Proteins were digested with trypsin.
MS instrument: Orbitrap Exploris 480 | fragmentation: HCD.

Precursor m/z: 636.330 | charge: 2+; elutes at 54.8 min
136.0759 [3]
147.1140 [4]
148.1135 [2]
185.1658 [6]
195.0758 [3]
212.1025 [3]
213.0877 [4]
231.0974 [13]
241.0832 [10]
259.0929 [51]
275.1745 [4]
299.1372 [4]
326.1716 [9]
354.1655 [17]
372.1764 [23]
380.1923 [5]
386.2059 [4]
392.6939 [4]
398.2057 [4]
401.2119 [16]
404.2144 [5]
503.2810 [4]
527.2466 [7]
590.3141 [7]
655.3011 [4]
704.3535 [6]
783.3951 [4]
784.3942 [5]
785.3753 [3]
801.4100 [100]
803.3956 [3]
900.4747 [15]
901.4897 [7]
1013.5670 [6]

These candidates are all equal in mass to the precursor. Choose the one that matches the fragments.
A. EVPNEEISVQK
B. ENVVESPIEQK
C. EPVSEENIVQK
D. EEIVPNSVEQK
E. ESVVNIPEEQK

Answer D: EEIVPNSVEQK.

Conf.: 0.99
Assigned peaks: 147.11 y(1), 275.17 y(2), 404.21 y(3), 503.28 y(4), 590.31 y(5), 704.35 y(6), 801.41 y(7), 401.21 y(7)++, 900.47 y(8), 1013.57 y(9), 259.09 b(2), 372.18 b(3), 386.21 y(3)-H2O, 783.40 y(7)-H2O, 784.39 y(7)-NH3, 392.69 y(7)-NH3++, 241.08 b(2)-H2O, 354.17 b(3)-H2O, 231.10 a(2), 212.10 internal-PN, 299.14 internal-PNS, 398.21 internal-VPNS, 527.25 internal-PNSVE, 655.30 internal-PNSVEQ